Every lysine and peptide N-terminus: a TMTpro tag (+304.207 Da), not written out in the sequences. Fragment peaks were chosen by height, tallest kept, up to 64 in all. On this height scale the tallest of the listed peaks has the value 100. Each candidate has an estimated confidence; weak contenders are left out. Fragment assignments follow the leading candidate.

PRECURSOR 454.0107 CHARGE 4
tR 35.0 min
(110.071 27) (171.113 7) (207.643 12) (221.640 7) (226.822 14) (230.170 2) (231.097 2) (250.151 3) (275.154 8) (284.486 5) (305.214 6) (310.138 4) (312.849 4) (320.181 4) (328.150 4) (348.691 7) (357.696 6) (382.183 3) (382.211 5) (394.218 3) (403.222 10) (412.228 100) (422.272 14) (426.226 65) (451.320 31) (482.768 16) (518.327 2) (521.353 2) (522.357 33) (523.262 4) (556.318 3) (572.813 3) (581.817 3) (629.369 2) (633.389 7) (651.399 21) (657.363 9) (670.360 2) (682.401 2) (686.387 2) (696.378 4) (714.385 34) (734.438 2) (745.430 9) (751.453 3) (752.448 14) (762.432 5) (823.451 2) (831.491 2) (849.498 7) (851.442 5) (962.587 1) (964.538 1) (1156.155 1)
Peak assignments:
ion	m/z
y1 +K	451.32
y2 +A	522.36
y3 +E	651.40
y4 +T	752.45
y5 +P	849.50
y6 +L	962.59
y11++	686.39
b1++ +H	221.64
b2++ +G	250.15
b3 +G	556.32
b4 +T	657.36
b5 +G	714.39
b5++	357.70
b6 +H	851.44
b6++	426.23
b6+++	284.49
b7++ +L	482.77
b9++ +PT	581.82
y3-H2O	633.39
y4-H2O	734.44
y5-H2O	831.49
b4-H2O++	320.18
b5-H2O	696.38
b5-H2O++	348.69
b9-H2O++	572.81
a4	629.37
a6	823.45
int TE	231.10
int PTE-H2O	310.14
int PTE	328.15
imm H	110.07
whole tag	305.21
Candidate peptides:
- HGGTGHLPTEAK (confidence 0.99)
Modified residues: only the fixed ones
Calculated mass: 1812.0139 Da
Error: -0.1 ppm
Bonds covered: 11 of 11
Protein's organism: Bdellovibrio bacteriovorus
Neutral mass: 1812.014 Da
Order not fixed by the main ion series: none

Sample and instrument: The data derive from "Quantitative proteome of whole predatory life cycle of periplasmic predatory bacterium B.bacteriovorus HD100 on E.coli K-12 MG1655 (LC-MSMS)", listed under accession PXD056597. Organism of origin: Bdellovibrio bacteriovorus HD100. Sample details: strain: HD100 and K-12 MG1655; material: cell pellet; genotype: wild type; medium: Ca/HEPES buffer. The proteins were cleaved with trypsin. Source instrument: Orbitrap Fusion Lumos.